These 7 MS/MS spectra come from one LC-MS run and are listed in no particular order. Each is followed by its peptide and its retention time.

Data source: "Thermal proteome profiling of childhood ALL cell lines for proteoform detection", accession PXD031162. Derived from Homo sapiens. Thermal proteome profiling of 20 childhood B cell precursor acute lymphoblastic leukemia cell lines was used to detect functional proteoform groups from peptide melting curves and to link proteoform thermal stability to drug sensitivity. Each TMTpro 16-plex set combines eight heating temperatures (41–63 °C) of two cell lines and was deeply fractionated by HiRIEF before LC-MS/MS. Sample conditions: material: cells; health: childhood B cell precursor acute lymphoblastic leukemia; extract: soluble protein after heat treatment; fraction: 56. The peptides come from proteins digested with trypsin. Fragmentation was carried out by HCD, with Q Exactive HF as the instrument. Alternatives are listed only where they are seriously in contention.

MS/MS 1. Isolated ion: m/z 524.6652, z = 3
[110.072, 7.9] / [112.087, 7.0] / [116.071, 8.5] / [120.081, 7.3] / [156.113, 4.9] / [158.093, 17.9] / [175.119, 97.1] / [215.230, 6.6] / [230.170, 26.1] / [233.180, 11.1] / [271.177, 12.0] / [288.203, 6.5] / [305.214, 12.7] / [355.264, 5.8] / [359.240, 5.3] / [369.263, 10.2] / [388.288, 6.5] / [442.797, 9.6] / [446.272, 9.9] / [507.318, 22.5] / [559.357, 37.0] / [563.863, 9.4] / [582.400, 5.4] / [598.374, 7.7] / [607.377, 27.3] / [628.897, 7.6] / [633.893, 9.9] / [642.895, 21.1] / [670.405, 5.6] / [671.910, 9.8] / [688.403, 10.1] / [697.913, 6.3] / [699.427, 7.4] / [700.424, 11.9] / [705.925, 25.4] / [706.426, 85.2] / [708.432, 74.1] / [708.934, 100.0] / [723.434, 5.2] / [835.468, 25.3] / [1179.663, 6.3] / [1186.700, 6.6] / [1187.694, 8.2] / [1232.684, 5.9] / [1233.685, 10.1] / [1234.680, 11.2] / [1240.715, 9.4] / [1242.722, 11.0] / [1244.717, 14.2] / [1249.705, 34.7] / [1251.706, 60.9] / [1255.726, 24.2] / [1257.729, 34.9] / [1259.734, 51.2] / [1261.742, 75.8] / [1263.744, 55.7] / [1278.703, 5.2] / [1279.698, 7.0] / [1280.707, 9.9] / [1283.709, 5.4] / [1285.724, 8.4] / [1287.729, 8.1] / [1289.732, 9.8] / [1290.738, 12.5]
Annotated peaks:
mz,ion
112.087,immonium R-NH3
120.081,immonium F
158.093,y1-NH3
175.119,y1
271.177,y2-NH3
288.203,y2
305.214,cleaved tag
359.240,y3
369.263,b1(2+)
442.797,b2(2+)
446.272,y4
507.318,b3(2+)
559.357,y5
563.863,b4(2+)
598.374,b5-H2O(2+)
607.377,b5(2+)
633.893,b6-H2O(2+)
642.895,b6(2+)
688.403,y6
835.468,y7
Assignment: [TMTpro]-K[TMTpro]FEISAIR
P(correct): 0.99
Retention time: 34.6 min

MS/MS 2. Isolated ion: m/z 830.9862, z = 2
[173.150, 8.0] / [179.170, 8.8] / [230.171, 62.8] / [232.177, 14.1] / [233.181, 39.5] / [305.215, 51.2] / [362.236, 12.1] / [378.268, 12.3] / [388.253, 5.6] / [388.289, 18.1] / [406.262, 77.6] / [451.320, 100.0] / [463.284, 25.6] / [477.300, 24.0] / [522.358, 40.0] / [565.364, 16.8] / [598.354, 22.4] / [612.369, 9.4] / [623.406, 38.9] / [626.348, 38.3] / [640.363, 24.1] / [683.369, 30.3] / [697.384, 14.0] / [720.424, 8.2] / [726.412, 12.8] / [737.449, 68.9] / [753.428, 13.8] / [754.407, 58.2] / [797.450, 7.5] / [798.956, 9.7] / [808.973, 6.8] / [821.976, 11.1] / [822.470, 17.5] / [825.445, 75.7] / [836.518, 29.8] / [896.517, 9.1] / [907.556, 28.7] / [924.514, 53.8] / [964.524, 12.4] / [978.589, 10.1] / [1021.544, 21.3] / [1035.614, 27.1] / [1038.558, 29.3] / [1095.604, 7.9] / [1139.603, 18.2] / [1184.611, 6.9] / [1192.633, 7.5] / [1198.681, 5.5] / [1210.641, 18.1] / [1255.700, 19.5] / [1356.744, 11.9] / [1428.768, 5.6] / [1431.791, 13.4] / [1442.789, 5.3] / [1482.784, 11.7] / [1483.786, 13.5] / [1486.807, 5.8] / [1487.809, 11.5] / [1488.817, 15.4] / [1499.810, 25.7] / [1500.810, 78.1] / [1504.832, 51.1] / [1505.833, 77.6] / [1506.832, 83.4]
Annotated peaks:
mz,ion
305.215,cleaved tag
378.268,a1
406.262,b1
451.320,y1
463.284,b2
522.358,y2
598.354,a3
623.406,y3
626.348,b3
683.369,b4
720.424,y4-NH3
726.412,a5
737.449,y4
754.407,b5
797.450,a6
821.976,parent-H2O(2+)
822.470,parent-NH3(2+)
825.445,b6
836.518,y5
896.517,a7
907.556,y6
924.514,b7
978.589,y7
1035.614,y8
1038.558,b8
1139.603,b9
1192.633,b10-H2O
1198.681,y9
1210.641,b10
1255.700,y10
Assignment: [TMTpro]-TGYGAAVNTAK[TMTpro]
P(correct): 0.90
Retention time: 29.1 min

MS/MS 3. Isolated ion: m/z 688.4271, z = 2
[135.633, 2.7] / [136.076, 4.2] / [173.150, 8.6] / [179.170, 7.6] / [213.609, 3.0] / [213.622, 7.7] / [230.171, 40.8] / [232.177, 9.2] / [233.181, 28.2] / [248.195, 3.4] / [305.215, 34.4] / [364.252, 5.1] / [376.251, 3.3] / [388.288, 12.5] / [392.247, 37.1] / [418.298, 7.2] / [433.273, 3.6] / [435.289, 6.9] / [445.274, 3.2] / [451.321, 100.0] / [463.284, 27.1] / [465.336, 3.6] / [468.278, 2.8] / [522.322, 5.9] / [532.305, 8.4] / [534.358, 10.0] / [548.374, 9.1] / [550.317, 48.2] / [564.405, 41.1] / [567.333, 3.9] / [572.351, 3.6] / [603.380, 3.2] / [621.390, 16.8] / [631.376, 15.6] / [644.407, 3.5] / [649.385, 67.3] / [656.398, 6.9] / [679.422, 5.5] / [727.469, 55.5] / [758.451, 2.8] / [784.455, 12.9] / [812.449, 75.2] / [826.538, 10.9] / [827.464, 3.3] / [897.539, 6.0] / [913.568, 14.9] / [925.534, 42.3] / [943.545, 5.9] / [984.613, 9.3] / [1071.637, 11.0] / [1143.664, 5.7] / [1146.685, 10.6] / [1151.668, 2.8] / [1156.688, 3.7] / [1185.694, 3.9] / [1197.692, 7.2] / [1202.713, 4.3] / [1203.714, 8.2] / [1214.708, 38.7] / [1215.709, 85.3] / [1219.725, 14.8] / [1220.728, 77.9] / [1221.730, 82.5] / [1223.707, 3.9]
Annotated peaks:
mz,ion
136.076,immonium Y
305.215,cleaved tag
364.252,a1
392.247,b1
435.289,a2
445.274,b2-H2O
451.321,y1
463.284,b2
522.322,a3
532.305,b3-H2O
550.317,b3
564.405,y2
621.390,a4
631.376,b4-H2O
649.385,b4
679.422,parent-H2O(2+)
727.469,y3
784.455,a5
812.449,b5
826.538,y4
897.539,a6
913.568,y5
925.534,b6
984.613,y6
Assignment: [TMTpro]-SASVYIK[TMTpro]
P(correct): 0.99
Retention time: 33.0 min

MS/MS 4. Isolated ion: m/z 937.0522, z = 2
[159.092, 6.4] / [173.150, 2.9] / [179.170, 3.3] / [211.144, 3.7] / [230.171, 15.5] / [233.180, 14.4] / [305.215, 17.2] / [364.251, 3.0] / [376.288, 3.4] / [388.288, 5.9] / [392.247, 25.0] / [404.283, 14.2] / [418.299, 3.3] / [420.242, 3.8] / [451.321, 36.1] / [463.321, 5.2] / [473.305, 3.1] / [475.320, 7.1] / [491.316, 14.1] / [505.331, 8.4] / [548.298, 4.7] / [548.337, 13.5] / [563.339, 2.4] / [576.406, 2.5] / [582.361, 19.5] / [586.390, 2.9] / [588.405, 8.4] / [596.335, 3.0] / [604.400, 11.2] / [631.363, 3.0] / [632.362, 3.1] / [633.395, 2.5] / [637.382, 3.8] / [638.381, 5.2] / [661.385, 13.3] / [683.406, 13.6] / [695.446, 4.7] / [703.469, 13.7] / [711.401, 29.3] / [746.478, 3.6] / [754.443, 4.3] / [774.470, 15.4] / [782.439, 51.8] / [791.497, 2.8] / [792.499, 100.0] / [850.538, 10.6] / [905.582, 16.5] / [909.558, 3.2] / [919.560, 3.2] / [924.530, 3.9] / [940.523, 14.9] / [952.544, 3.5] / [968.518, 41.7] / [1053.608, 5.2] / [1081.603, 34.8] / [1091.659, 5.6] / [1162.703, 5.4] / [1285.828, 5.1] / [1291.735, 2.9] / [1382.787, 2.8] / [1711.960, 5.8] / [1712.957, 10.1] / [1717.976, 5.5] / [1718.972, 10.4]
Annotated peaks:
mz,ion
159.092,immonium W
211.144,int(LP)
305.215,cleaved tag
364.251,a1
392.247,b1
451.321,y1
463.321,a2
473.305,b2-H2O
491.316,b2
548.337,b3
582.361,y2
683.406,a4
695.446,y3
711.401,b4
754.443,a5
782.439,b5
792.499,y4
905.582,y5
940.523,a6
968.518,b6
1053.608,a7
1081.603,b7
1091.659,y6
1162.703,y7
1291.735,b9
1382.787,y9
Assignment: [TMTpro]-SVGYAWLPLMK[TMTpro]
P(correct): 0.99
Retention time: 54.3 min

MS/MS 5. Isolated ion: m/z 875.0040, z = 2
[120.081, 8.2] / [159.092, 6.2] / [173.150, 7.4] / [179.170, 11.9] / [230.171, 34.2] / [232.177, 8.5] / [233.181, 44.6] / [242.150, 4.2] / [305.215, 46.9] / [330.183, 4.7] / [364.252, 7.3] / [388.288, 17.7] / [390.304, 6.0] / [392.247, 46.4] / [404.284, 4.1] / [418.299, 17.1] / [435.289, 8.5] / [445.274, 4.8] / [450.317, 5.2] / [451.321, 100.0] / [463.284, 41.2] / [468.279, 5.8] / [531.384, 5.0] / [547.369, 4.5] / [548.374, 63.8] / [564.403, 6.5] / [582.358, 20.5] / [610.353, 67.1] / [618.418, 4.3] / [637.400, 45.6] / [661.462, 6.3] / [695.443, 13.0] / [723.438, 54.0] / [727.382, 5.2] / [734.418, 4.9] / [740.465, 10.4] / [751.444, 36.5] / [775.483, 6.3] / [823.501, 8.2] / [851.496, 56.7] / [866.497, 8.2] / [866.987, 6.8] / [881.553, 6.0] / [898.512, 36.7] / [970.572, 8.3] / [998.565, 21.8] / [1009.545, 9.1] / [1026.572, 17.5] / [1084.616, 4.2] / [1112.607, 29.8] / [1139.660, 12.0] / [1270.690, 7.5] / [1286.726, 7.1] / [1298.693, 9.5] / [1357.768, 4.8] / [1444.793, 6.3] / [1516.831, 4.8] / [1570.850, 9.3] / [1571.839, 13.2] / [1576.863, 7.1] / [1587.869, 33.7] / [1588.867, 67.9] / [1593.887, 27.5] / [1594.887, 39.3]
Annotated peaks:
mz,ion
120.081,immonium F
159.092,immonium W
242.150,int(LQ)
305.215,cleaved tag
364.252,a1
392.247,b1
435.289,a2
445.274,b2-H2O
451.321,y1
463.284,b2
582.358,a3
610.353,b3
637.400,y2
695.443,a4
723.438,b4
734.418,y3-NH3
751.444,y3
823.501,a5
851.496,b5
866.497,parent-NH3(2+)
898.512,y4
970.572,a6
998.565,b6
1009.545,y5-NH3
1026.572,y5
1084.616,a7
1112.607,b7
1139.660,y6
1270.690,a8
1286.726,y7
1298.693,b8
1357.768,y8
Assignment: [TMTpro]-SAFLQFNWK[TMTpro]
P(correct): 0.99
Retention time: 50.9 min

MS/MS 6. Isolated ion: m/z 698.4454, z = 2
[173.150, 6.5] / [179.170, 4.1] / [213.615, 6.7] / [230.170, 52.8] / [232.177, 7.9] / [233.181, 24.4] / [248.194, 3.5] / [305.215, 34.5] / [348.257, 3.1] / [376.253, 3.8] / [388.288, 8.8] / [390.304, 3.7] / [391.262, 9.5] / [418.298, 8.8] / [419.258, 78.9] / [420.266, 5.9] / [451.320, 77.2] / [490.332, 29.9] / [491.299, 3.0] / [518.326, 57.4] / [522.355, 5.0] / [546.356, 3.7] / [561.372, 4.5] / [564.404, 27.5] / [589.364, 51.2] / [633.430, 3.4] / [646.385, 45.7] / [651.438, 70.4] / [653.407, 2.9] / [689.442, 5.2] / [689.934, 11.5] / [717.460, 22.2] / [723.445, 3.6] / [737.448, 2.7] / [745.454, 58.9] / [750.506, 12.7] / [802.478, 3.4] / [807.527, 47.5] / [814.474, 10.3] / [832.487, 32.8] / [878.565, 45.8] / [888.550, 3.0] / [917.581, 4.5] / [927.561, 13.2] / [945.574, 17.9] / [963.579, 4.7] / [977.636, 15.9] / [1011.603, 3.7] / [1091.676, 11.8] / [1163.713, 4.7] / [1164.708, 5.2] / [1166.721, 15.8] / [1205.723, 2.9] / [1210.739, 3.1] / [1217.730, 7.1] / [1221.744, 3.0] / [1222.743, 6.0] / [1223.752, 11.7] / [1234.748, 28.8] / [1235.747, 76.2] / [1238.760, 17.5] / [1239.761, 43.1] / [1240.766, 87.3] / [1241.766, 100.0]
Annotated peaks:
mz,ion
305.215,cleaved tag
391.262,a1
419.258,b1
451.320,y1
490.332,a2
518.326,b2
561.372,a3
564.404,y2
589.364,b3
633.430,y3-H2O
646.385,b4
651.438,y3
689.442,parent-H2O(2+)
689.934,parent-NH3(2+)
717.460,a5
745.454,b5
750.506,y4
807.527,y5
814.474,b6-H2O
832.487,b6
878.565,y6
917.581,a7
927.561,b7-H2O
945.574,b7
977.636,y7
Assignment: [TMTpro]-NVAGVSLK[TMTpro]
P(correct): 0.99
Retention time: 35.4 min

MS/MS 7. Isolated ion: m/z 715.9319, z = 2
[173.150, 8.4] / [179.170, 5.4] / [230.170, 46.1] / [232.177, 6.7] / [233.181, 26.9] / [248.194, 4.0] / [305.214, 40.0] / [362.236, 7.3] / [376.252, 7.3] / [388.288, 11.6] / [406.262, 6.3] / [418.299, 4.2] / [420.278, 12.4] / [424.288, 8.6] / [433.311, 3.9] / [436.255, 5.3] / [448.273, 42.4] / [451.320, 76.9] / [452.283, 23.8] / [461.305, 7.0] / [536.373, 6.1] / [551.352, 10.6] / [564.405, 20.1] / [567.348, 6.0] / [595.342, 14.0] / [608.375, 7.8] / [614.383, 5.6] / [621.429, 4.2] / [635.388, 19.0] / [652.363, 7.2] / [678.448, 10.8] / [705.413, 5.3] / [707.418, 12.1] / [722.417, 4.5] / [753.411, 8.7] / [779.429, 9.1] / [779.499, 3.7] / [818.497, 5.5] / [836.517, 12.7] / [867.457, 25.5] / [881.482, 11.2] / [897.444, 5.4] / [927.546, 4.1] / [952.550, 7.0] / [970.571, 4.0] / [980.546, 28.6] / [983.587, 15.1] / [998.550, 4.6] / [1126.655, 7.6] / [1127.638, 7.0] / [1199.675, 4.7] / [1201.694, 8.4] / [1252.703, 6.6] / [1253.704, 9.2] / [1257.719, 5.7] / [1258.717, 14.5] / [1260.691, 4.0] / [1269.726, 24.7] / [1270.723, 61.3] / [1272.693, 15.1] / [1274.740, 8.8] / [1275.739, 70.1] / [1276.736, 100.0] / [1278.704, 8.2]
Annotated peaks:
mz,ion
305.214,cleaved tag
420.278,a1
433.311,y1-H2O
448.273,b1
451.320,y1
564.405,y2
567.348,a2
595.342,b2
652.363,b3
678.448,y3
707.418,parent-NH3(2+)
753.411,b4
779.499,y4
836.517,y5
867.457,b5
952.550,a6
980.546,b6
983.587,y6
Assignment: [TMTpro]-E[Methyl]FGTNIK[TMTpro]
P(correct): 0.90
Retention time: 36.8 min